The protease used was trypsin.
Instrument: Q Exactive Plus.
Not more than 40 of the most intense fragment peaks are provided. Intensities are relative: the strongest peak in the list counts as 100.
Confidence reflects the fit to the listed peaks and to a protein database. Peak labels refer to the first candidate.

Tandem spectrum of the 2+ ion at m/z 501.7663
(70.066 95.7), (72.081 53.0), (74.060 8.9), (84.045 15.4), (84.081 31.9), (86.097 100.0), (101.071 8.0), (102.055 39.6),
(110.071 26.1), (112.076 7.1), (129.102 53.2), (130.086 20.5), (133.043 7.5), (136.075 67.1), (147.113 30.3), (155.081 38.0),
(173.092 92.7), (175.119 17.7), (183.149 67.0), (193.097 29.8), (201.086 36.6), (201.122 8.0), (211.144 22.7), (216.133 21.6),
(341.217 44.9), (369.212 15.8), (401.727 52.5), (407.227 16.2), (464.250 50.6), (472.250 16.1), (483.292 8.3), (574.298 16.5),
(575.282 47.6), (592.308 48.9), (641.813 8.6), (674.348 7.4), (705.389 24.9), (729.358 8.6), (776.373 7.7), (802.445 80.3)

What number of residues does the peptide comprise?
Its length is 9 residues.

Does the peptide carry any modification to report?
No reportable modification.

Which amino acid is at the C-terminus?
Lysine, i.e. K.

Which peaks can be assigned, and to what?
y1 (147.11) | y3 (407.23) | y4 (464.25) | y5 (592.31) | y6 (705.39) | y7 (802.45) | y7++ (401.73) | b2 (201.09) | y1-H2O (129.10) | y1-NH3 (130.09) | y5-NH3 (575.28) | a2 (173.09) | int GP (155.08) | int PI-CO (183.15) | int PI (211.14) | Imm-P (70.07) | Imm-E-H2O (84.05) | Imm-K-NH3 (84.08) | Imm-L/I (86.10) | Imm-Q (101.07) | Imm-E (102.06) | Imm-Y (136.08)

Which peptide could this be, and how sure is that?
{"AEPIQGPYK": "99%"}

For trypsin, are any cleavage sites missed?
The peptide contains none.

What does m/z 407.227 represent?
Ion y3 is the peak at m/z 407.227: the last 3 residues (PYK), charge 1+.

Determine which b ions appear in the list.
b2.

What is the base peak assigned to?
The annotation at m/z 86.097 is Imm-L/I, which stands for the immonium ion of leucine or isoleucine.